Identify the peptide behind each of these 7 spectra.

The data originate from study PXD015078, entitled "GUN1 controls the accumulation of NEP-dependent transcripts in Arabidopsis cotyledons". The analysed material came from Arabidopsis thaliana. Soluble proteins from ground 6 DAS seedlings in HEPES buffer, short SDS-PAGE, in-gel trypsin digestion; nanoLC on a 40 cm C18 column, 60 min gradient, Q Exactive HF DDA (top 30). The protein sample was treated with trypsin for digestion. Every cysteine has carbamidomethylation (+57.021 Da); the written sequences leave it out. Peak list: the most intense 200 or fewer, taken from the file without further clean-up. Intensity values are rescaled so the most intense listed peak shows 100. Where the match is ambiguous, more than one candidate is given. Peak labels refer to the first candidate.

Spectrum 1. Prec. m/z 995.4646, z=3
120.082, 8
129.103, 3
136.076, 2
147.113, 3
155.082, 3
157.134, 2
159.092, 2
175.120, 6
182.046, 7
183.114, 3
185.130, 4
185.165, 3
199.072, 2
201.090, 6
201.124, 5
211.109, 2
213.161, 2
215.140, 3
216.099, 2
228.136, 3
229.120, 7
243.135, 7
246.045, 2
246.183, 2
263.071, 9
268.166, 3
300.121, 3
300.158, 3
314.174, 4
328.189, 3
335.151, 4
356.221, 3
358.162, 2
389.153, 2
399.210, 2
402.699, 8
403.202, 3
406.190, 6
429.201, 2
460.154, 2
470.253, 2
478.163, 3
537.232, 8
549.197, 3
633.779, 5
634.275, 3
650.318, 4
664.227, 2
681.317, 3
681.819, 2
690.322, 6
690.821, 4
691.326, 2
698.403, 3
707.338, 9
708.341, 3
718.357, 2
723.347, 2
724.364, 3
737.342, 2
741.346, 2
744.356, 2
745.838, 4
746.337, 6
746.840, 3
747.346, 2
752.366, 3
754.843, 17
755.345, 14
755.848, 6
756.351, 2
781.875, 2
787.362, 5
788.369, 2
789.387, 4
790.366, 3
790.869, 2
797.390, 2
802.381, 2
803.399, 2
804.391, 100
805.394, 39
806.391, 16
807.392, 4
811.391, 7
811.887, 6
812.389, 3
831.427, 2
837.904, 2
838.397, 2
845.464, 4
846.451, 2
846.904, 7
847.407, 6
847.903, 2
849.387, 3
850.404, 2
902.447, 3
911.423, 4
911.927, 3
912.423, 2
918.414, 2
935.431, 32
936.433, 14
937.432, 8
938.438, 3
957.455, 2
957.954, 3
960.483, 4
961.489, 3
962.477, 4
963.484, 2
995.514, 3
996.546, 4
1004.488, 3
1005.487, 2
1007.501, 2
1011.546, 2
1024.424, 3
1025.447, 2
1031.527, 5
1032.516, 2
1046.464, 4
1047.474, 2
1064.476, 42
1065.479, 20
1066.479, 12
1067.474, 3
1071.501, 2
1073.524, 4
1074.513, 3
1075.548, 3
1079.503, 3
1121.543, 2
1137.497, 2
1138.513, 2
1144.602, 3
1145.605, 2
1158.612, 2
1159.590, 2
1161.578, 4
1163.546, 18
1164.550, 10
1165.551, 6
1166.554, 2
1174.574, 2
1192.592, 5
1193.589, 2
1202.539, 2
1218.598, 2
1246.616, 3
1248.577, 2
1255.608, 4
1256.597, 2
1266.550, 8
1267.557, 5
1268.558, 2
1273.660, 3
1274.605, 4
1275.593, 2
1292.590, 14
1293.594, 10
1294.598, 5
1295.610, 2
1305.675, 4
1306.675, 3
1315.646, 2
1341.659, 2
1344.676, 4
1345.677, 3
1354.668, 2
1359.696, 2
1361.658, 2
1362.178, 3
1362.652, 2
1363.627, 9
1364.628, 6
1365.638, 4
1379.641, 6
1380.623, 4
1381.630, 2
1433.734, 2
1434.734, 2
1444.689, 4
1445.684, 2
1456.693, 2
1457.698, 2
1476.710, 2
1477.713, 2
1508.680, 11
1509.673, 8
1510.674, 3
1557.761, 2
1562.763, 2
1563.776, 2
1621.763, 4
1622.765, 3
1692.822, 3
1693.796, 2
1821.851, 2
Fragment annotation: 804.391 y7 | 1064.476 y9 | 805.394 y7 isotope | 935.431 y8 | 1065.479 y9 isotope | 1163.546 y10 | 754.843 b13++ | 806.391 y7 2nd isotope | 1292.590 y11 | 936.433 y8 isotope | 755.345 b13++ isotope | 1066.479 y9 2nd isotope | 1508.680 b13 | 1164.550 y10 isotope | 1293.594 y11 isotope | 1363.627 y12 | 263.071 b2 | 707.338 y6 | 937.432 y8 2nd isotope | 1509.673 b13 isotope | 537.232 y4 | 120.082 imm. F | 1266.550 b11 | 402.699 y7++ | 243.135 LE internal | 811.391 b14++ | 846.904 b15++ | 229.120 EV internal | 175.120 y1 | 201.090 AE internal | 1364.628 y12 isotope | 690.322 b12++ | 811.887 b14++ isotope | 755.848 b13++ 2nd isotope | 406.190 y3 | 847.407 b15++ isotope | 1379.641 b12 | 746.337 b13-NH3++ | 1165.551 y10 2nd isotope | 1294.598 y11 2nd isotope | 787.362 y7-NH3 | 633.779 b11++ | 1267.557 b11 isotope | 201.124 EV-CO internal | 314.174 ELA internal | 185.130 LA internal | 745.838 b13-H2O++ | 911.423 b16++ | 690.821 b12++ isotope | 807.392 y7 3rd isotope | 1444.689 b13-CH4SO | 650.318 y5 | 1365.638 y12 2nd isotope | 1621.763 b14 | 335.151 y2 | 1046.464 y9-H2O | 1622.765 b14 isotope | 911.927 b16++ isotope | 812.389 b14++ 2nd isotope | 549.197 b5 | 1067.474 y9 3rd isotope | 215.140 LE-CO internal | 403.202 y7++ isotope | 478.163 b4 | 1024.424 b9 | 708.341 y6 isotope | 268.166 PGL internal | 634.275 b11++ isotope | 681.317 b12-H2O++ | 1510.674 b13 2nd isotope | 938.438 y8 3rd isotope | 155.082 PG internal | 746.840 b13-NH3++ isotope | 300.158 AEV internal | 356.221 LEL internal | 1137.497 b10 | 681.819 b12-H2O++ isotope | 837.904 b15-H2O++ | 756.351 b13++ 3rd isotope | 358.162 EVE internal | 1268.558 b11 2nd isotope | 802.381 b14-H2O++ | 847.903 b15++ 2nd isotope | 211.109 EV-H2O internal | 460.154 b4-H2O | 1361.658 y24++ | 912.423 b16++ 2nd isotope | 691.326 b12++ 2nd isotope | 788.369 y7-NH3 isotope | 1821.851 b16 | 664.227 b6 | 1476.710 y13 | 1445.684 b13-CH4SO isotope | 918.414 y8-NH3 | 747.346 b13-NH3++ 2nd isotope | 429.201 AEVE internal | 157.134 LA-CO internal | 199.072 b2-CH4SO | 216.099 SQ internal | 1047.474 y9-H2O isotope | 1166.554 y10 3rd isotope | 399.210 MPGL internal | 1557.761 b14-CH4SO | 1295.610 y11 3rd isotope | 1477.713 y13 isotope | 1218.598 y21++
Peptide call: DM(ox)SQADFGRLELELAEVEMPGLMACR (very high, 99%)

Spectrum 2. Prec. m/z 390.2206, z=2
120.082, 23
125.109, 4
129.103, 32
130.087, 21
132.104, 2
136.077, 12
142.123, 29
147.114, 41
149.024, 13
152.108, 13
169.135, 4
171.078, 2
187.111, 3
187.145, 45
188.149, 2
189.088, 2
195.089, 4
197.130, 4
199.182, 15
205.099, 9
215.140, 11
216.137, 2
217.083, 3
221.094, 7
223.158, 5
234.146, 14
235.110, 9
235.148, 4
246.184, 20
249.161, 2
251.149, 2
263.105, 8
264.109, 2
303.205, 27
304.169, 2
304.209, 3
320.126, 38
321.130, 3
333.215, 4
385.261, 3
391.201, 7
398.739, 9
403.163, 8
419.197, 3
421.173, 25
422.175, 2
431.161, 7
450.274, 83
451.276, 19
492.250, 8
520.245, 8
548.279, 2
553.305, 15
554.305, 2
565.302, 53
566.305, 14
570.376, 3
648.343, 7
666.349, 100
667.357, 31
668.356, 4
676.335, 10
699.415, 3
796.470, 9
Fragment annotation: 666.349 y6 | 450.274 y4 | 565.302 y5 | 187.145 a2 | 147.114 y1 | 320.126 DFG internal | 129.103 y1-H2O | 667.357 y6 isotope | 303.205 y3 | 421.173 TDFG internal | 120.082 imm. F | 130.087 y1-NH3 | 246.184 y2 | 451.276 y4 isotope | 566.305 y5 isotope | 215.140 b2 | 235.110 DF-CO internal | 205.099 FG internal | 263.105 DF internal | 648.343 y6-H2O | 668.356 y6 2nd isotope | 197.130 b2-H2O | 321.130 DFG internal isotope | 419.197 DFGV internal | 217.083 TD internal | 304.209 y3 isotope | 188.149 a2 isotope | 304.169 FGV internal | 189.088 TD-CO internal | 548.279 y5-NH3 | 264.109 DF internal isotope | 422.175 TDFG internal isotope
Peptide call: LTDFGVK (very high, 99%)

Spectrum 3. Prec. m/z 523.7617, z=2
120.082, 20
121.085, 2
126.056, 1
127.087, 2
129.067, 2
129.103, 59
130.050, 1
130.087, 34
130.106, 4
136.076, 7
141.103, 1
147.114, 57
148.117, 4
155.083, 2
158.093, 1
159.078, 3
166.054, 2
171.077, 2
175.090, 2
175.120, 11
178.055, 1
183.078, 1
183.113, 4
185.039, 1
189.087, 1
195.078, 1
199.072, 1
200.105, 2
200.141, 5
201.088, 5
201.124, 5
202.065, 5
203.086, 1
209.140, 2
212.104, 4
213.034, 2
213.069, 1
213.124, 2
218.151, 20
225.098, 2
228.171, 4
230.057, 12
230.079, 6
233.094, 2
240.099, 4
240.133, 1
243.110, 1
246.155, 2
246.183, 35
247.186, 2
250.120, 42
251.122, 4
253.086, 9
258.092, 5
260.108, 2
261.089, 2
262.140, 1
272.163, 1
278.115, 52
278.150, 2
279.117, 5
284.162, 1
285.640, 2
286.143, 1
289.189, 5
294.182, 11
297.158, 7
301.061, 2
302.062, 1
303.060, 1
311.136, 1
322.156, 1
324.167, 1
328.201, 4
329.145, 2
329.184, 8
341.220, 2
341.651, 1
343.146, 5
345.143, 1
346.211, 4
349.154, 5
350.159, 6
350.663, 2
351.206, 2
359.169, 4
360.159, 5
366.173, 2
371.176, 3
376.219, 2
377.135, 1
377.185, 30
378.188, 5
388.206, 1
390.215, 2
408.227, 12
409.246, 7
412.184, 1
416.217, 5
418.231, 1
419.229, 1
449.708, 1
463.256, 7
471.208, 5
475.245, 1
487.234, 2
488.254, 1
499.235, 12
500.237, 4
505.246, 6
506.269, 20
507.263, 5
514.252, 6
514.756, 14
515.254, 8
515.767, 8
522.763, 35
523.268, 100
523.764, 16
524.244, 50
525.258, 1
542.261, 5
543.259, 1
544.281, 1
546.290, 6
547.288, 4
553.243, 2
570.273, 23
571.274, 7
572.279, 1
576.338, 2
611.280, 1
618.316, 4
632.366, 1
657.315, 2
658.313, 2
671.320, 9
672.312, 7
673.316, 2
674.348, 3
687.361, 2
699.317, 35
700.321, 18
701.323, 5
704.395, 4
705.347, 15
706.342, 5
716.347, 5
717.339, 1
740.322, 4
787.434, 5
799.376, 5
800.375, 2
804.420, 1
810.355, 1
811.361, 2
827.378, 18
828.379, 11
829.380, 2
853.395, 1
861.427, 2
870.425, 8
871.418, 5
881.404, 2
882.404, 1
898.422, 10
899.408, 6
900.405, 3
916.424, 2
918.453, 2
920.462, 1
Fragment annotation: 129.103 y1-H2O | 147.114 y1 | 130.087 y1-NH3 | 218.151 y2 | 523.764 p++ | 705.347 y7 | 514.756 p-H2O++ | 515.254 p-H2O++ isotope | 201.124 y2-NH3 | 289.189 y3 | 200.141 y2-H2O | 740.322 b8-H2O | 130.106 y1-H2O isotope | 618.316 y6 | 148.117 y1 isotope | 811.361 b9-H2O | 918.453 y10 | 861.427 y9 | 225.098 b3-H2O | 611.280 b7-H2O | 158.093 a2 | 418.231 y4 | 243.110 b3 | 412.184 b5-NH3 | 804.420 y8 | 272.163 y3-NH3 | 324.167 b4-H2O
Peptide call: QGGVSAEEAAK (very high, 99%)

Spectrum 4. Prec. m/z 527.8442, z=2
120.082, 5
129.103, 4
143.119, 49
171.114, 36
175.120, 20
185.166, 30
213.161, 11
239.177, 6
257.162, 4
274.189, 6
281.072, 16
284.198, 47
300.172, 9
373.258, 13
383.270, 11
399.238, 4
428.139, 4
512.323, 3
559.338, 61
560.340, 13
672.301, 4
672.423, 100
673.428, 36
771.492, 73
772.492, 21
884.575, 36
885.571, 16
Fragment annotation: 672.423 y5 | 771.492 y6 | 559.338 y4 | 143.119 a2 | 284.198 b3 | 673.428 y5 isotope | 171.114 b2 | 884.575 y7 | 185.166 LV-CO internal | 772.492 y6 isotope | 175.120 y1 | 885.571 y7 isotope | 560.340 y4 isotope | 373.258 y3 | 383.270 b4 | 213.161 LV internal | 300.172 IW internal | 274.189 y2 | 257.162 y2-NH3 | 399.238 VIW internal | 512.323 LVIW internal
Peptide call: GILVIWVVR (very high, 99%)

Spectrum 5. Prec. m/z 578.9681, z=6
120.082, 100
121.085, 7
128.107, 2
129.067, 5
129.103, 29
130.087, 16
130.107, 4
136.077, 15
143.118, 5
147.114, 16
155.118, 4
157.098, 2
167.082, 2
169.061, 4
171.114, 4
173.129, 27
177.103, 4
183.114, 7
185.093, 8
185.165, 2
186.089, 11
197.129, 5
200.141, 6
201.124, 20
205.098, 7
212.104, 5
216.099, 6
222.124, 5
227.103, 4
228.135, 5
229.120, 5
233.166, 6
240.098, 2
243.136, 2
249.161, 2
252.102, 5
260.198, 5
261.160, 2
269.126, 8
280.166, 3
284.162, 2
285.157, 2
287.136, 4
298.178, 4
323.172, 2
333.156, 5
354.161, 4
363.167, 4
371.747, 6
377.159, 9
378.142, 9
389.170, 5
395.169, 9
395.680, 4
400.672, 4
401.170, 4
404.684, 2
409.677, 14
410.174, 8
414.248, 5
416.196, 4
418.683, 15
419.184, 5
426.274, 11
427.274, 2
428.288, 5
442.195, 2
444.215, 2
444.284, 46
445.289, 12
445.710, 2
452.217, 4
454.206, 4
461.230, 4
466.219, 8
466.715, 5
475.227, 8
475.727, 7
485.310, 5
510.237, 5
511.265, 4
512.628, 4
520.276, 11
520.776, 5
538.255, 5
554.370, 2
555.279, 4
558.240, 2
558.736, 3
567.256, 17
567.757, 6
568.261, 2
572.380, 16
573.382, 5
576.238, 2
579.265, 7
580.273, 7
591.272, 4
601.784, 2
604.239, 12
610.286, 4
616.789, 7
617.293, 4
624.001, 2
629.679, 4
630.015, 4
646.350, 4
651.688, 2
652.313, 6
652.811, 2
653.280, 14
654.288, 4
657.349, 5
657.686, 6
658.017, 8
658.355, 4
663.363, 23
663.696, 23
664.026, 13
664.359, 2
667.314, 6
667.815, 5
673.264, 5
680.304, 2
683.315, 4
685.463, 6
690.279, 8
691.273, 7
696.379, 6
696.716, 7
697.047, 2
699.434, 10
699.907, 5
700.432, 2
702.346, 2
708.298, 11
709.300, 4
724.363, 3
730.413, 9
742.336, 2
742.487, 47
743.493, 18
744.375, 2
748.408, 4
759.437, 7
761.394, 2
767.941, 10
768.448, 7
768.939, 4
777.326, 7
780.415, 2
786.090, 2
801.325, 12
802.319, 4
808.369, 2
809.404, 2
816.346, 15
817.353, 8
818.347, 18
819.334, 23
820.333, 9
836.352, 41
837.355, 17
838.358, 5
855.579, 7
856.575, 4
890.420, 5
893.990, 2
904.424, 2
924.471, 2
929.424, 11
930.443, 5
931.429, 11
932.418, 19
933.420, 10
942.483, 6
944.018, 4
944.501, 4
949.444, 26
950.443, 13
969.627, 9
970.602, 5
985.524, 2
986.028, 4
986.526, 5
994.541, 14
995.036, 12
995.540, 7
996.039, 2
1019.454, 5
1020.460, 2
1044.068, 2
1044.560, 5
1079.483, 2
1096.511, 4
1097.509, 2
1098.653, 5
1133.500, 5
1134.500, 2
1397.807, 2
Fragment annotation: 120.082 imm. F | 742.487 y7 | 444.284 y4 | 836.352 b7 | 129.103 y1-H2O | 173.129 TV-CO internal | 949.444 b8 | 663.363 y18+++ | 819.334 b7-NH3 | 663.696 y18+++ isotope | 201.124 TV internal | 932.418 b8-NH3 | 743.493 y7 isotope | 818.347 b7-H2O | 837.355 b7 isotope | 130.087 y1-NH3 | 147.114 y1 | 572.380 y5 | 418.683 b7++ | 409.677 b7-H2O++ | 994.541 y18++ | 664.026 y18+++ 2nd isotope | 950.443 b8 isotope | 604.239 b5-NH3 | 445.289 y4 isotope | 995.036 y18++ isotope | 426.274 y4-H2O | 931.429 b8-H2O | 708.298 b6 | 186.089 GQ internal | 933.420 b8-NH3 isotope | 767.941 y14++ | 820.333 b7-NH3 isotope | 378.142 b3-NH3 | 395.169 b3 | 969.627 y9 | 377.159 b3-H2O | 269.126 GQT-H2O internal | 466.219 b8-H2O++ | 690.279 b6-H2O | 475.227 b8++ | 185.093 PS internal | 855.579 y8 | 121.085 imm. F isotope | 691.273 b6-NH3 | 995.540 y18++ 2nd isotope | 205.098 FG internal | 768.448 y14++ isotope | 183.114 TV-H2O internal | 475.727 b8++ isotope | 696.716 y19+++ isotope | 371.747 y7++ | 696.379 y19+++ | 200.141 NL-CO internal | 233.166 IF-CO internal | 216.099 SQ internal | 685.463 y6 | 986.526 y18-NH3++ isotope | 428.288 y8++ | 838.358 b7 2nd isotope | 890.420 b16-H2O++ | 1098.653 y10 | 333.156 FGQ internal | 573.382 y5 isotope | 260.198 y2 | 228.135 NL internal | 466.715 b8-NH3++ | 485.310 y9++ | 419.184 b7++ isotope | 143.118 LG-CO internal | 389.170 NHH internal | 1096.511 b9 | 287.136 GQT internal | 298.178 PSL internal | 454.206 TTNH internal | 986.028 y18-NH3++ | 630.015 y17+++ isotope | 227.103 PE internal | 171.114 LG internal | 130.107 y1-H2O isotope | 629.679 y17+++ | 555.279 PESQI internal | 177.103 FG-CO internal | 944.018 y17++ | 683.315 b12-NH3++ | 856.575 y8 isotope | 709.300 b6 isotope | 280.166 PSL-H2O internal | 985.524 y18-H2O++ | 702.346 PESQIF internal | 442.195 PESQ internal | 697.047 y19+++ 2nd isotope | 1397.807 y13 | 1044.068 y19++ | 167.082 PS-H2O internal | 808.369 a7 | 240.098 b2-H2O | 680.304 a6 | 243.136 EL internal | 554.370 y5-H2O | 427.274 y4-H2O isotope | 996.039 y18++ 3rd isotope | 1097.509 b9 isotope | 261.160 IF internal | 157.098 PS-CO internal | 664.359 y18+++ 3rd isotope | 285.157 NLG internal | 1079.483 b9-NH3
Peptide call: QEHPESQIFGQTVTTNHHGELENLGIKPSLK (very high, 99%)

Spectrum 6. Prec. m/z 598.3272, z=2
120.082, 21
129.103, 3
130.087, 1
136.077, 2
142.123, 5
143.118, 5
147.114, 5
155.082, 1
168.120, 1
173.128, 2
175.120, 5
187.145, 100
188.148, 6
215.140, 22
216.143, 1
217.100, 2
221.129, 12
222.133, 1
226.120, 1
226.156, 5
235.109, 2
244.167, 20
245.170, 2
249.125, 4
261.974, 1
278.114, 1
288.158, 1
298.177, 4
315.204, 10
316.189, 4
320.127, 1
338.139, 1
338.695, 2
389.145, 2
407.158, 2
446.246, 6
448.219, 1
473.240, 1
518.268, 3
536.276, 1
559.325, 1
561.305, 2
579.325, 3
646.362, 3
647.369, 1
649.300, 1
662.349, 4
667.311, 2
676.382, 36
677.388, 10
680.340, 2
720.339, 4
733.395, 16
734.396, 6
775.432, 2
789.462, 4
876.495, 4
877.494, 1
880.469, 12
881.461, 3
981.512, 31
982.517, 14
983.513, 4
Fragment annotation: 187.145 a2 | 981.512 y9 | 215.140 b2 | 120.082 imm. F | 244.167 y2 | 733.395 y7 | 982.517 y9 isotope | 221.129 TF-CO internal | 880.469 y8 | 315.204 y3 | 734.396 y7 isotope | 188.148 a2 isotope | 446.246 y4 | 226.156 y2-H2O | 147.114 y1 | 298.177 b3-H2O | 249.125 TF internal | 983.513 y9 2nd isotope | 316.189 b3 | 129.103 y1-H2O | 646.362 y6 | 235.109 FS internal | 217.100 FS-H2O internal | 245.170 y2 isotope | 216.143 b2 isotope | 559.325 y5 | 222.133 TF-CO internal isotope | 130.087 y1-NH3 | 288.158 SSL internal | 647.369 y6 isotope
Peptide call: TITFSSLMAPK (very high, 99%)

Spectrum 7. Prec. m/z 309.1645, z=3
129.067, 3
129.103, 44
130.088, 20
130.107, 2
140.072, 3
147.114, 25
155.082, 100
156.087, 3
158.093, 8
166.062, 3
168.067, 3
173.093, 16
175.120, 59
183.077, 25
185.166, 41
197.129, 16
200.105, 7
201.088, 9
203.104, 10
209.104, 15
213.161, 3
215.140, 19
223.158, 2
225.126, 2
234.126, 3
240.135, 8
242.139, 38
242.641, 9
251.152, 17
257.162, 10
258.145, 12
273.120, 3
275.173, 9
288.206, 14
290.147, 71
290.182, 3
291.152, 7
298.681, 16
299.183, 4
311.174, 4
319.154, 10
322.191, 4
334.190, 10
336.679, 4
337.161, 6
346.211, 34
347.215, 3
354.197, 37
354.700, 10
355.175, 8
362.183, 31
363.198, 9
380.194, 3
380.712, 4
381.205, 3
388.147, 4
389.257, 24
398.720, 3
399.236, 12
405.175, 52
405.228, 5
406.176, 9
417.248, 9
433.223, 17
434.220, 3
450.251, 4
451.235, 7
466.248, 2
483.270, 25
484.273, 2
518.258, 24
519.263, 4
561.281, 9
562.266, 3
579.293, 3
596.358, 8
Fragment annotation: 129.103 y1-H2O | 242.139 y4++ | 354.197 y6-H2O++ | 346.211 y3 | 362.183 ELH-H2O internal | 183.077 b2-H2O | 147.114 y1 | 483.270 y4 | 130.088 y1-NH3 | 173.093 a2 | 298.681 y5++ | 258.145 y2-NH3 | 257.162 y2-H2O | 354.700 y6-H2O++ isotope | 242.641 y4++ isotope | 275.173 y2 | 201.088 b2 | 596.358 y5 | 451.235 AELH internal | 337.161 HAQ internal | 299.183 y5++ isotope | 450.251 LHAQ internal | 322.191 LHA internal | 562.266 b5-H2O | 398.720 y7++ | 380.194 ELH internal | 347.215 y3 isotope | 484.273 y4 isotope | 466.248 y4-NH3 | 130.107 y1-H2O isotope
Peptide call: EAELHAQK (very high, 99%)